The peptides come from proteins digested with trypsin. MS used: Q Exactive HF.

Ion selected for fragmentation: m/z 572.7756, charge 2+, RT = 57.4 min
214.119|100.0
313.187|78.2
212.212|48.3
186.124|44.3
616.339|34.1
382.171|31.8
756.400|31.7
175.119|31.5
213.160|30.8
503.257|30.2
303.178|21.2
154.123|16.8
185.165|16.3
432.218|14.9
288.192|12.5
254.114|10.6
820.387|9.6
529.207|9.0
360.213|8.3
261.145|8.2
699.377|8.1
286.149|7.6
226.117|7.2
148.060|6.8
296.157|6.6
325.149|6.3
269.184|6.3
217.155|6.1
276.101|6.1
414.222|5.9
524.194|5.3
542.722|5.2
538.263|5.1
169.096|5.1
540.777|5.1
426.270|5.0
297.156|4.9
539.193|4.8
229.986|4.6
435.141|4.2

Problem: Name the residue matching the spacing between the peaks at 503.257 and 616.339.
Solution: It works out to 113.082, which fits leucine or isoleucine (L/I) (residue mass 113.084).

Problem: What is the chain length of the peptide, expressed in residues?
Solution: It has 11 residues.

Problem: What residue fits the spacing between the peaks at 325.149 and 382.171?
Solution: Peak-to-peak difference 57.022; matches glycine (G), residue mass 57.021.

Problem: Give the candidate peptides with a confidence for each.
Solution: [Gln->pyro-Glu]-QAAAGM[Oxidation]LAEQR
Probability: 0.99

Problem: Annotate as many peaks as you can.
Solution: 175.12 y1 | 214.12 int AAA | 226.12 a3 | 254.11 b3 | 276.10 int AGM[Oxidation] | 286.15 y2-NH3 | 297.16 a4 | 303.18 y2 | 325.15 b4 | 382.17 b5 | 432.22 y3 | 503.26 y4 | 529.21 b6 | 540.78 p-CH4SO++ | 616.34 y5 | 699.38 y6-CH4SO | 756.40 y7-CH4SO | 820.39 y7

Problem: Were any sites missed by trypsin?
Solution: Count: 0.